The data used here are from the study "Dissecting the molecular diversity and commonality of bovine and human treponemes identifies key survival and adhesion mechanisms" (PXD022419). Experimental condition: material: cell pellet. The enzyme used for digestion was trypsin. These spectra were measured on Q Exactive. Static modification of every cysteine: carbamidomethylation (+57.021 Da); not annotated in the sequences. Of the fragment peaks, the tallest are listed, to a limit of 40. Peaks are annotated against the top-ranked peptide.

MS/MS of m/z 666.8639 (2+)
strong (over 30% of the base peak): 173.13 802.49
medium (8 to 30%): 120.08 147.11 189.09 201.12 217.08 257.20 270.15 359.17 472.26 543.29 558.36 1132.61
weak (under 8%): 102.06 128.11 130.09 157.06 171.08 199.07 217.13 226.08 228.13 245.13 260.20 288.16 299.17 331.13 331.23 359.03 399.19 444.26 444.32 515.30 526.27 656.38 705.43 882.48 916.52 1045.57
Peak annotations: {"imm E": 102.06, "imm F": 120.08, "y1-NH3": 130.09, "y1": 147.11, "a2": 173.13, "internal SE-CO": 189.09, "internal SE-H2O": 199.07, "b2": 201.12, "internal SE": 217.08, "internal PF-CO": 217.13, "internal NL": 228.13, "internal PF": 245.13, "y2": 260.20, "b3-H2O": 270.15, "b3": 288.16, "internal NLA": 299.17, "internal SEN": 331.13, "y3": 331.23, "internal NPF": 359.17, "b4-H2O": 399.19, "y4": 444.32, "internal PFNL": 472.26, "internal PFNLA": 543.29, "y5": 558.36, "internal PFNLAL": 656.38, "y6": 705.43, "y7": 802.49, "y8": 916.52, "y9": 1045.57, "y10": 1132.61}
Best match: SLSENPFNLALK
Est. probability: 0.99
Lower-ranked matches: none
Modified residues: none
Cleavages seen: 10 of 11
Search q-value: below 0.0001
Source protein: mannose-6-phosphate isomerase (manA, A0AAE6M811)
Order taken from the database: S1-L2